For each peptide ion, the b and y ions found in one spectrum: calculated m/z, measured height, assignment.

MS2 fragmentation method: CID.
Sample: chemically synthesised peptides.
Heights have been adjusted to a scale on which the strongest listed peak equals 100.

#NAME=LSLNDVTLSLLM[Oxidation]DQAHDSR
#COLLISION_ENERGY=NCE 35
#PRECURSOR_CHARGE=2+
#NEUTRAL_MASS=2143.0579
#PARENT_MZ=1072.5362
314.207: 1 b3
377.178: 10 y3
428.250: 2 b4
514.237: 23 y4
543.277: 5 b5
585.274: 22 y5
601.285: 2 y10++
642.346: 6 b6
701.343: 6 y12++
713.333: 53 y6
743.393: 10 b7
751.867: 6 y13++
801.401: 16 y14++
828.359: 40 y7
856.477: 13 b8
858.915: 10 y15++
884.451: 13 b16++
915.936: 23 y16++
941.964: 15 b17++
943.509: 7 b9
972.478: 20 y17++
975.395: 51 y8
985.480: 6 b18++
1015.994: 16 y18++
1056.594: 14 b10
1088.479: 51 y9
1169.678: 10 b11
1201.563: 39 y10
1288.595: 100 y11
1316.713: 6 b12
1401.679: 36 y12
1431.740: 18 b13
1502.727: 63 y13
1559.799: 30 b14
1601.795: 13 y14
1630.836: 7 b15
1716.822: 3 y15
1767.895: 7 b16
1830.865: 1 y16
1882.922: 32 b17
1943.949: 1 y17
1969.953: 5 b18

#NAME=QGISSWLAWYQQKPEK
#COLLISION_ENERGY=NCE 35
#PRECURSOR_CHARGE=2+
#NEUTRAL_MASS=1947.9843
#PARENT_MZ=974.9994
276.155: 1 y2
299.171: 3 b3
373.208: 34 y3
386.203: 2 b4
473.235: 4 b5
501.303: 12 y4
589.304: 1 y9++
629.362: 12 y5
659.315: 7 b6
738.885: 9 y11++
757.420: 18 y6
772.399: 9 b7
782.401: 17 y12++
788.899: 4 b13++
837.425: 5 b14++
843.436: 8 b8
882.459: 23 y14++
901.947: 21 b15++
910.970: 25 y15++
920.484: 73 y7
1029.515: 7 b9
1106.563: 78 y8
1177.600: 100 y9
1192.579: 10 b10
1290.684: 40 y10
1320.637: 3 b11
1448.696: 8 b12
1476.763: 11 y11
1563.795: 8 y12
1576.791: 14 b13
1650.828: 8 y13
1673.844: 2 b14
1763.911: 1 y14
1802.886: 3 b15
1820.933: 1 y15

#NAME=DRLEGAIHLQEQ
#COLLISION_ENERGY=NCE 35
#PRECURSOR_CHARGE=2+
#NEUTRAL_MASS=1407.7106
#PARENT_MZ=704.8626
272.135: 1 b2
276.119: 3 y2
378.206: 1 b7++
384.206: 1 y6++
385.219: 1 b3
404.178: 4 y3
446.735: 22 b8++
448.235: 1 y8++
503.277: 14 b9++
514.262: 9 b4
517.262: 6 y4
567.307: 46 b10++
569.299: 1 y10++
571.283: 2 b5
631.828: 100 b11++
642.321: 10 b6
647.349: 15 y11++
654.321: 26 y5
755.405: 39 b7
767.405: 6 y6
838.442: 1 y7
892.464: 31 b8
895.463: 6 y8
1005.548: 32 b9
1024.506: 1 y9
1133.606: 8 b10
1137.590: 2 y10
1262.649: 5 b11

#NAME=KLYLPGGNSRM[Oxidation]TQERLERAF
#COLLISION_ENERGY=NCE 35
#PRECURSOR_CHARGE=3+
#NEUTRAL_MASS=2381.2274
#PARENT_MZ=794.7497
237.123: 1 y2
242.186: 6 b2
308.197: 1 b5++
318.179: 3 y5++
365.218: 2 b7++
393.224: 17 y3
396.230: 29 y6++
405.250: 11 b3
422.240: 4 b8++
460.751: 6 y7++
518.334: 44 b4
522.267: 13 y4
524.780: 16 y8++
575.304: 23 y9++
615.386: 10 b5
635.351: 27 y5
648.822: 31 y10++
667.848: 14 b12++
672.408: 26 b6
726.872: 18 y11++
770.388: 61 y12++
796.398: 1 b14++
827.410: 9 y13++
843.472: 7 b8
855.921: 23 y14++
874.449: 19 b15++
884.431: 28 y15++
920.495: 24 y7
930.504: 53 b9
932.958: 100 y16++
989.500: 40 y17++
995.512: 51 b17++
1048.553: 12 y8
1071.031: 52 y18++
1073.563: 7 b18++
1086.605: 25 b10
1109.082: 58 b19++
1127.573: 62 y19++
1149.601: 2 y9
1233.641: 10 b11
1296.636: 8 y10
1334.688: 2 b12
1462.747: 1 b13
1591.790: 7 b14

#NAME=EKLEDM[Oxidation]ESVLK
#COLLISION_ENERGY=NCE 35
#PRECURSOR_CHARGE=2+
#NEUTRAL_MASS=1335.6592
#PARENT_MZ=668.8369
258.145: 6 b2
260.197: 11 y2
308.153: 1 b5++
359.265: 3 y3
371.229: 15 b3
419.205: 1 y7++
446.192: 17 b7++
446.297: 17 y4
489.708: 1 b8++
500.271: 7 b4
539.242: 1 b9++
540.268: 5 y9++
575.340: 8 y5
595.784: 3 b10++
604.316: 17 y10++
615.298: 65 b5
722.375: 100 y6
762.334: 1 b6
837.402: 40 y7
891.376: 6 b7
966.445: 48 y8
978.408: 3 b8
1077.477: 9 b9
1079.529: 72 y9
1190.561: 14 b10
1207.624: 1 y10

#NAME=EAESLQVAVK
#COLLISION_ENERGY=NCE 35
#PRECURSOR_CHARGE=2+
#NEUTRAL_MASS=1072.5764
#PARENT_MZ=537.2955
201.087: 34 b2
246.181: 8 y2
317.218: 15 y3
329.218: 4 y6++
330.130: 9 b3
372.734: 4 y7++
416.287: 15 y4
417.162: 8 b4
437.256: 9 y8++
472.774: 94 y9++
530.246: 9 b5
544.345: 17 y5
657.429: 18 y6
658.304: 14 b6
744.461: 100 y7
757.373: 8 b7
828.410: 8 b8
873.504: 44 y8
927.478: 13 b9
944.541: 4 y9

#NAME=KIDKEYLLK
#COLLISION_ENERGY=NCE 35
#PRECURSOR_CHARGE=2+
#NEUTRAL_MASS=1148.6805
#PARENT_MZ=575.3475
242.186: 14 b2
243.158: 2 b4++
260.197: 16 y2
268.676: 1 y4++
357.213: 27 b3
373.281: 7 y3
389.211: 3 b6++
397.245: 2 y6++
445.753: 6 b7++
454.758: 7 y7++
485.308: 17 b4
502.295: 19 b8++
511.300: 61 y8++
536.344: 40 y4
614.351: 9 b5
665.387: 26 y5
777.414: 6 b6
793.482: 53 y6
890.498: 36 b7
908.509: 100 y7
1003.582: 84 b8
1021.593: 87 y8

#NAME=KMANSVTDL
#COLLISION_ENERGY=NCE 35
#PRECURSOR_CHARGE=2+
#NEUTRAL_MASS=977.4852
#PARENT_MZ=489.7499
223.115: 1 b4++
247.129: 56 y2
260.143: 5 b2
316.165: 6 b6++
331.180: 10 b3
348.177: 58 y3
366.689: 5 b7++
424.203: 46 b8++
445.223: 19 b4
447.245: 10 y4
532.255: 12 b5
534.277: 15 y5
631.323: 100 b6
648.320: 10 y6
719.357: 9 y7
732.371: 89 b7
847.398: 84 b8
850.398: 1 y8